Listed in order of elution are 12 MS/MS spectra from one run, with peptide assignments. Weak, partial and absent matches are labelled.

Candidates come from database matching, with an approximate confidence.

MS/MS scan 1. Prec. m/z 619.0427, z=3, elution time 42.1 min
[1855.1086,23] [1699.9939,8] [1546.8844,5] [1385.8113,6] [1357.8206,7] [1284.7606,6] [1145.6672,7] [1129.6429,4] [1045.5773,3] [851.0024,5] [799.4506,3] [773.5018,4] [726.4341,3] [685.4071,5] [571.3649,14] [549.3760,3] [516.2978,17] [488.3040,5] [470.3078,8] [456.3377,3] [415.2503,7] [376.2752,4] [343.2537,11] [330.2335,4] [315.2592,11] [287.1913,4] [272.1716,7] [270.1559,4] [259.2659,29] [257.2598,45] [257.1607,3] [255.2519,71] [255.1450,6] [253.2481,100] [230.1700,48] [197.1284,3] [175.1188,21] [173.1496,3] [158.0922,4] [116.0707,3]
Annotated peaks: 175.1188 = y1; 470.3078 = y4; 1284.7606 = y9; 343.2537 = b1; 456.3377 = b2; 571.3649 = b3; 685.4071 = b4; 799.4506 = b5; 1385.8113 = b8; 158.0922 = y1-NH3; 257.1607 = y2-NH3; 315.2592 = a1; 1357.8206 = a8; 1855.1086 = parent; 230.1700 = tag ion
Putative IDs:
1. (tmt)-ILDNNTQK(tmt)PVVR, probability 0.99
Modifications: a TMT 6/10/11-plex tag on the N-terminus and a TMT 6/10/11-plex tag on K8
Monoisotopic mass: 1854.1093 Da

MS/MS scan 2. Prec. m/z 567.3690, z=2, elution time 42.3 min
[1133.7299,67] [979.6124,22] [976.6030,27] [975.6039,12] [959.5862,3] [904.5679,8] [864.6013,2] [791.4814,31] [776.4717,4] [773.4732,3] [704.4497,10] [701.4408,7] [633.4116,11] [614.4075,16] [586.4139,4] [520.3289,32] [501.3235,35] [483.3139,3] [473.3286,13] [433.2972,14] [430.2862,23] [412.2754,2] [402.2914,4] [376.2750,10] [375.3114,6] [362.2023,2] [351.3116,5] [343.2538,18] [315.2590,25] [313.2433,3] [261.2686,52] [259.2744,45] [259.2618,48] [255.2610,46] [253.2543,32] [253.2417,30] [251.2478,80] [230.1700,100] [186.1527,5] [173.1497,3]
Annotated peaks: 376.2750 = y1; 433.2972 = y2; 520.3289 = y3; 633.4116 = y4; 704.4497 = y5; 791.4814 = y6; 343.2538 = b1; 430.2862 = b2; 501.3235 = b3; 614.4075 = b4; 701.4408 = b5; 773.4732 = y6-H2O; 412.2754 = b2-H2O; 483.3139 = b3-H2O; 315.2590 = a1; 402.2914 = a2; 473.3286 = a3; 586.4139 = a4; 1133.7299 = parent; 230.1700 = tag ion
Putative IDs:
1. (tmt)-ISAISGK(tmt), probability 0.99
Modifications: a TMT 6/10/11-plex tag on the N-terminus and a TMT 6/10/11-plex tag on K7
Monoisotopic mass: 1132.7222 Da

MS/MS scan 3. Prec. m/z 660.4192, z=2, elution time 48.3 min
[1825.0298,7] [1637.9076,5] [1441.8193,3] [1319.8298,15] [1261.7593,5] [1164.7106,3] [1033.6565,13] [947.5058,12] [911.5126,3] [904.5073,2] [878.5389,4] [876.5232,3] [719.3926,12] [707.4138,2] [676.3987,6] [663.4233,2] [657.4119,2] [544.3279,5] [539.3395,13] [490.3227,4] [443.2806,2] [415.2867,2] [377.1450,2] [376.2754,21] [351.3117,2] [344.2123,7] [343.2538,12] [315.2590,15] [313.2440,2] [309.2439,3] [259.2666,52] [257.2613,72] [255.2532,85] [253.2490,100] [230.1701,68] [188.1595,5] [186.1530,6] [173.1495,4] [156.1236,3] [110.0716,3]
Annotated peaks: 376.2754 = y1; 663.4233 = y4; 344.2123 = b1; 443.2806 = b2; 544.3279 = b3; 657.4119 = b4; 415.2867 = a2; 1319.8298 = parent; 230.1701 = tag ion
Putative IDs:
1. (tmt)-NVTLSSIK(tmt), probability 0.90
Modifications: a TMT 6/10/11-plex tag on the N-terminus and a TMT 6/10/11-plex tag on K8
Monoisotopic mass: 1318.8226 Da
Probable co-eluting peptide: (tmt)-LFGGDIDK(tmt)HYK(tmt) (3+), giving 490.3227 = b2; 539.3395 = y2; 676.3987 = y3; 719.3926 = b5; 947.5058 = b7; 1033.6565 = y4; 1261.7593 = y6; 1441.8193 = b9; 1637.9076 = y10

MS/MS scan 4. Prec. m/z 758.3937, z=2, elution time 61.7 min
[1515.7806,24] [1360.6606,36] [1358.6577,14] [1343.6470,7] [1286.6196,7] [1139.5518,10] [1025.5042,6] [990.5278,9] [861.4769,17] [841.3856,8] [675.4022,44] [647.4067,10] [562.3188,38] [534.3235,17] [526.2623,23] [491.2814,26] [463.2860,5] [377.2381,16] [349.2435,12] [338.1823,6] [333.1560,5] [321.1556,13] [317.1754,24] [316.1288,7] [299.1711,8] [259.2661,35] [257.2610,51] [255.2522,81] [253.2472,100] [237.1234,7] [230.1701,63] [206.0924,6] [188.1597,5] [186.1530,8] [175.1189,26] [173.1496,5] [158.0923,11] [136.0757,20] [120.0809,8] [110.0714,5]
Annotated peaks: 175.1189 = y1; 338.1823 = y2; 526.2623 = y4; 841.3856 = y6; 1025.5042 = y8; 1139.5518 = y9; 377.2381 = b1; 491.2814 = b2; 562.3188 = b3; 675.4022 = b4; 861.4769 = b5; 990.5278 = b6; 158.0923 = y1-NH3; 321.1556 = y2-NH3; 349.2435 = a1; 463.2860 = a2; 534.3235 = a3; 647.4067 = a4; 1515.7806 = parent; 299.1711 = NAL internal; 120.0809 = imm F; 136.0757 = imm Y; 230.1701 = tag ion
Putative IDs:
1. (tmt)-FNALWESTYR, probability 0.99
Modifications: a TMT 6/10/11-plex tag on the N-terminus
Monoisotopic mass: 1514.7721 Da

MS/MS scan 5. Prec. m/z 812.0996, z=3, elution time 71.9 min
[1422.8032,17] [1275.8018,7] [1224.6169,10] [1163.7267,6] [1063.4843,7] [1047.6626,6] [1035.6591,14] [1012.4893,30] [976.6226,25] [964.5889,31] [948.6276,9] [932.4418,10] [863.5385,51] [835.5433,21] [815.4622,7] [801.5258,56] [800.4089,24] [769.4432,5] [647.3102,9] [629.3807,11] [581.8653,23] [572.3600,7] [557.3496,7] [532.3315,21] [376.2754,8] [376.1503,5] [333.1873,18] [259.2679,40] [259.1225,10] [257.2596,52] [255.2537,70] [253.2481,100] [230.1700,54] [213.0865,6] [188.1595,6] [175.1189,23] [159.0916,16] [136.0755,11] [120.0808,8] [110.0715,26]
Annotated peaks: 175.1189 = y1; 800.4089 = y5; 1012.4893 = y7; 863.5385 = b3; 976.6226 = b4; 1047.6626 = b5; 1422.8032 = b8; 835.5433 = a3; 948.6276 = a4; 376.1503 = PYD internal; 120.0808 = imm F; 136.0755 = imm Y; 159.0916 = imm W; 230.1700 = tag ion
Putative IDs:
1. (tmt)-FK(tmt)ELAPYDPDWYYIR, probability 0.90
Modifications: a TMT 6/10/11-plex tag on the N-terminus and a TMT 6/10/11-plex tag on K2
Monoisotopic mass: 2433.2775 Da
Probable co-eluting peptide: (tmt)-ATVAGWTASHYATQLTVDGTR (3+), giving 333.1873 = y3; 572.3600 = b4; 629.3807 = b5; 815.4622 = b6; 1224.6169 = y11

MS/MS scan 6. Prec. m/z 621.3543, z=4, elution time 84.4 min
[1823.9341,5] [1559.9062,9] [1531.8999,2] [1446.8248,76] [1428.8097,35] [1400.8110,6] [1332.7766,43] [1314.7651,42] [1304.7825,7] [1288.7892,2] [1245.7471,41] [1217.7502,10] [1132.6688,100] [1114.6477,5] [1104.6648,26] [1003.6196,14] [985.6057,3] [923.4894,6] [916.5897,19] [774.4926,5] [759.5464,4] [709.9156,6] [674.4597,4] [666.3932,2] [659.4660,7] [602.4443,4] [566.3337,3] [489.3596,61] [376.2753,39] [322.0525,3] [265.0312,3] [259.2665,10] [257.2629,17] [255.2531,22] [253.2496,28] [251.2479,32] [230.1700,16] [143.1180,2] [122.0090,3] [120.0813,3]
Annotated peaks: 376.2753 = y1; 489.3596 = y2; 602.4443 = y3; 659.4660 = y4; 774.4926 = y5; 923.4894 = y6; 674.4597 = b2; 916.5897 = b4; 1003.6196 = b5; 1132.6688 = b6; 1245.7471 = b7; 1332.7766 = b8; 1446.8248 = b9; 1559.9062 = b10; 1823.9341 = b12; 985.6057 = b5-H2O; 1114.6477 = b6-H2O; 1314.7651 = b8-H2O; 1428.8097 = b9-H2O; 759.5464 = a3; 1104.6648 = a6; 1217.7502 = a7; 1304.7825 = a8; 265.0312 = C[+45.9877]D internal; 322.0525 = C[+45.9877]DG internal; 230.1700 = tag ion
Putative IDs:
1. [+229.1629]-SK[+229.1629]IESELSNIC[+45.9877]DGILK[+229.1629], probability 0.90

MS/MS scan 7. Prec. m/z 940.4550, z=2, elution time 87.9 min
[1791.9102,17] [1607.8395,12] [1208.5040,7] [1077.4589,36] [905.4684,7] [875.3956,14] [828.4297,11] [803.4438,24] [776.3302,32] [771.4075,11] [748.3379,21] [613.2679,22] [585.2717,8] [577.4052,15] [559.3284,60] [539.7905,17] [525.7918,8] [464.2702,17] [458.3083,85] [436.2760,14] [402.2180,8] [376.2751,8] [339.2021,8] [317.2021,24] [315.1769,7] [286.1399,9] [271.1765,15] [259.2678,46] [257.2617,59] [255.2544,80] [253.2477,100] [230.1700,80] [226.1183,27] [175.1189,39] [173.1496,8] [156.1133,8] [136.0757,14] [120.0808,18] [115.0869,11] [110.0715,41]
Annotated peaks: 175.1189 = y1; 458.3083 = y4; 803.4438 = y7; 317.2021 = b1; 464.2702 = b2; 613.2679 = b3; 776.3302 = b4; 875.3956 = b5; 1077.4589 = b7; 1208.5040 = b8; 271.1765 = y2-NH3; 436.2760 = a2; 585.2717 = a3; 748.3379 = a4; 286.1399 = DGL internal; 120.0808 = imm F; 136.0757 = imm Y; 230.1700 = tag ion
Putative IDs:
1. [+229.1629]-SFC[+45.9877]YVSDMVDGLIR, probability 0.90

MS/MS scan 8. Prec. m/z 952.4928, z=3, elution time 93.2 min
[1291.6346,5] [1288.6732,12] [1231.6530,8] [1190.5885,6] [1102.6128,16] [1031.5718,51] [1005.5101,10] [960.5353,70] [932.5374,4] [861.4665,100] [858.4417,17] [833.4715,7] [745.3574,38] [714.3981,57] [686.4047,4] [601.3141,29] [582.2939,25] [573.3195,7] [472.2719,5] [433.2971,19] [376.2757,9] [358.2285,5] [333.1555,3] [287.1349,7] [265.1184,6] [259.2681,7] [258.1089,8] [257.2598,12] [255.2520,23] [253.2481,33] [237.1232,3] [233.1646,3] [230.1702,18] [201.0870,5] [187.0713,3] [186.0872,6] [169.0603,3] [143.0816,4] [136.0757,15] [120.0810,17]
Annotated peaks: 376.2757 = y1; 433.2971 = y2; 582.2939 = y3; 745.3574 = y4; 858.4417 = y5; 1005.5101 = y6; 1190.5885 = y8; 1291.6346 = y9; 358.2285 = b1; 472.2719 = b2; 601.3141 = b3; 714.3981 = b4; 861.4665 = b5; 960.5353 = b6; 1031.5718 = b7; 1102.6128 = b8; 1231.6530 = b9; 1288.6732 = b10; 573.3195 = a3; 686.4047 = a4; 833.4715 = a5; 932.5374 = a6; 143.0816 = AA internal; 169.0603 = EG-H2O internal; 186.0872 = GQ internal; 187.0713 = EG internal; 201.0870 = AE internal; 237.1232 = YT-CO internal; 258.1089 = AEG internal; 265.1184 = YT internal; 287.1349 = TGQ internal; 333.1555 = GQF internal; 120.0810 = imm F; 136.0757 = imm Y; 230.1702 = tag ion
Putative IDs:
1. [+229.1629]-QNELFVAAEGLYTGQFIYC[+45.9877]GK[+229.1629], probability 0.90

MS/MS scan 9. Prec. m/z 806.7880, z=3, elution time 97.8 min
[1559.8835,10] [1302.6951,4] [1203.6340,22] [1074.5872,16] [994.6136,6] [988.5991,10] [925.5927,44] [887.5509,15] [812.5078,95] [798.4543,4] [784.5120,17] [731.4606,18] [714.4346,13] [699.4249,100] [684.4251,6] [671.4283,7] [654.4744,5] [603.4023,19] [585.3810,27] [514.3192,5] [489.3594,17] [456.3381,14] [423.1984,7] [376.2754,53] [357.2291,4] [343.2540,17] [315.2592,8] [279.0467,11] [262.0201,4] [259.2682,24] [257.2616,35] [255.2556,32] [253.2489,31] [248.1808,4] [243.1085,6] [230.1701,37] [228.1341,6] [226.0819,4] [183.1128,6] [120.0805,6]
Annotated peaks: 376.2754 = y1; 489.3594 = y2; 603.4023 = y3; 731.4606 = y4; 887.5509 = y6; 988.5991 = y7; 343.2540 = b1; 456.3381 = b2; 585.3810 = b3; 699.4249 = b4; 812.5078 = b5; 925.5927 = b6; 1074.5872 = b7; 1203.6340 = b8; 1302.6951 = b9; 714.4346 = y4-NH3; 315.2592 = a1; 671.4283 = a4; 784.5120 = a5; 228.1341 = NI internal; 243.1085 = QN internal; 279.0467 = C[+45.9877]E internal; 230.1701 = tag ion
Putative IDs:
1. [+229.1629]-LLENILC[+45.9877]EVQTGVQNIK[+229.1629], probability 0.90

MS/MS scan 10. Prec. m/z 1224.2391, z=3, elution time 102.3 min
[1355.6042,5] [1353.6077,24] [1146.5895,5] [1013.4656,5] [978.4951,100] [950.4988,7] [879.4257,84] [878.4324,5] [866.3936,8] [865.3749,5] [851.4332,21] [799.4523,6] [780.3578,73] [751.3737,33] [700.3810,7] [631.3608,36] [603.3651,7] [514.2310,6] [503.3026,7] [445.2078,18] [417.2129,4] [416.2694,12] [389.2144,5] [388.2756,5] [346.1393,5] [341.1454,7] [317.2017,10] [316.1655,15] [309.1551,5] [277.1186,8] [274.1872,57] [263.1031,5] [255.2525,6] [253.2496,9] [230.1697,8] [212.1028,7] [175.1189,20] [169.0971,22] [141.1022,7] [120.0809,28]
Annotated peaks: 175.1189 = y1; 274.1872 = y2; 389.2144 = y3; 751.3737 = y6; 866.3936 = y7; 1013.4656 = y8; 1353.6077 = y11; 317.2017 = b1; 416.2694 = b2; 503.3026 = b3; 631.3608 = b4; 780.3578 = b5; 879.4257 = b6; 978.4951 = b7; 1146.5895 = b9; 388.2756 = a2; 603.3651 = a4; 851.4332 = a6; 950.4988 = a7; 141.1022 = PA-CO internal; 169.0971 = PA internal; 212.1028 = PN internal; 263.1031 = FD internal; 277.1186 = FE internal; 316.1655 = PAF internal; 341.1454 = PNE internal; 445.2078 = PAFE internal; 120.0809 = imm F; 230.1697 = tag ion
Putative IDs:
1. [+229.1629]-SVSQC[+45.9877]VVPAFESAFDLNFTPNEFDSFQDVR, probability 0.90

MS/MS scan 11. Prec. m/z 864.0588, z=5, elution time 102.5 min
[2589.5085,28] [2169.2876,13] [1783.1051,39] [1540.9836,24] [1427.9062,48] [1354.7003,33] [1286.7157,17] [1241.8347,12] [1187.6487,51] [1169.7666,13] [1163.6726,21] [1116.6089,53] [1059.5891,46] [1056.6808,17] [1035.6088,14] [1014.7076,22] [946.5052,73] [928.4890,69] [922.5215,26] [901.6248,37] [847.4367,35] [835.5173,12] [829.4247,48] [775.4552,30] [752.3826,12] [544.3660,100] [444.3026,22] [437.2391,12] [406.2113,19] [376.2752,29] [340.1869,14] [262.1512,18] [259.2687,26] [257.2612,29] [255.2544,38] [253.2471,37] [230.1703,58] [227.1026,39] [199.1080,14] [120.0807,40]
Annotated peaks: 262.1512 = y2; 928.4890 = y8; 1354.7003 = y12; 847.4367 = y15++; 444.3026 = b2; 775.4552 = b5; 922.5215 = b6; 1035.6088 = b7; 1163.6726 = b8; 340.1869 = PEI internal; 437.2391 = PPEI internal; 120.0807 = imm F; 230.1703 = tag ion
Putative IDs:
1. (tmt)-TIPSFFIQPPEILSDLAPGSGPEPEIPTIDLSTLHDSR, probability 0.60
2. something unlisted, probability 0.40

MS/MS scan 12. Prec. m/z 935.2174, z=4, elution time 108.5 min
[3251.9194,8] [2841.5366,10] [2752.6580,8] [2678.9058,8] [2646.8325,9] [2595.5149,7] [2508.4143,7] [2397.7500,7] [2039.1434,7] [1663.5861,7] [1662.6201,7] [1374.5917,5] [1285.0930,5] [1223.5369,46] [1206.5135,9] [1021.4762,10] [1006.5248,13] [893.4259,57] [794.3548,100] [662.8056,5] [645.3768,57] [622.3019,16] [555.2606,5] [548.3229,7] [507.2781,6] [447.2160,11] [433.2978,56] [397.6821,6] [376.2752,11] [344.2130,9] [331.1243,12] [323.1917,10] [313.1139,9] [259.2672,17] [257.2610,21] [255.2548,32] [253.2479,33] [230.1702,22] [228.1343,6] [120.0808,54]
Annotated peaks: 376.2752 = y1; 433.2978 = y2; 548.3229 = y3; 645.3768 = y4; 323.1917 = y4++; 1006.5248 = y7; 344.2130 = b1; 507.2781 = b2; 622.3019 = b3; 794.3548 = b5; 893.4259 = b6; 1021.4762 = b7; 1223.5369 = b9; 1206.5135 = b9-NH3; 228.1343 = VQ internal; 313.1139 = QSD-H2O internal; 331.1243 = QSD internal; 120.0808 = imm F; 230.1702 = tag ion
Putative IDs:
1. [+229.1629]-NYDGDVQSDFLAQGFGSLGLMTSVLVC[+45.9877]PDGK[+229.1629], probability 0.90

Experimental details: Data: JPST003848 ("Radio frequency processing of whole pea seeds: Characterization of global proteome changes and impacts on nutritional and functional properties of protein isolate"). The sample was obtained from Lathyrus oleraceus subsp. oleraceus. Sample conditions: material: seed protein isolate. Proteins were proteolysed with trypsin. Acquired on Q Exactive.